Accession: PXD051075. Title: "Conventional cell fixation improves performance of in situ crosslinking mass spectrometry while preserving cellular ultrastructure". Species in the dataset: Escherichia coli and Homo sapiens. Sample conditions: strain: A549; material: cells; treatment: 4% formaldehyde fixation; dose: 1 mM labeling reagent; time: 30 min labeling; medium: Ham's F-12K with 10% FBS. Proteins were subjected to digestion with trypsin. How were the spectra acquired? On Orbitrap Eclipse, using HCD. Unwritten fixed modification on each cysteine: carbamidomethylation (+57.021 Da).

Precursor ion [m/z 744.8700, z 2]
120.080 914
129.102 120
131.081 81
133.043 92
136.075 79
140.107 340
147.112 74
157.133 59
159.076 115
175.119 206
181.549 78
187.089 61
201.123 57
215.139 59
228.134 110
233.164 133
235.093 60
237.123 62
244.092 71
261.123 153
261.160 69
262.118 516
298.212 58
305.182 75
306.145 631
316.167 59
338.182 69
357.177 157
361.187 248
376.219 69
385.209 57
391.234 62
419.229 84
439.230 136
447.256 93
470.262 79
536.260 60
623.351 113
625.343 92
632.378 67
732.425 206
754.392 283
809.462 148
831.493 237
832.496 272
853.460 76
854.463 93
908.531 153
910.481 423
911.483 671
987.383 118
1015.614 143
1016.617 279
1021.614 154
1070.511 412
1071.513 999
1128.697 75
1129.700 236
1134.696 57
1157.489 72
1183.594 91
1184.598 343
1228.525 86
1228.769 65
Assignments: y1 175.119, y2 338.182, y3 439.230, y4 623.351, y5 754.392, y6 853.460, y7 910.481, y8 1070.511, y9 1183.594, b2 159.076, b3 306.145, b4 419.229, a2 131.081, a4 391.234, imm. F 120.080, imm. C(cam) 133.043, imm. Y 136.075
Top candidate: SAFLCGVMK[+56.0262]TYR
Confidence: 90%
PTMs: propionylation on K9
Molecular formula: C66H105N17O18S2
Calculated monoisotopic mass: 1487.7265 Da
Bond coverage: 10 of 11
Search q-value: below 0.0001
Measured neutral mass: 1487.725 Da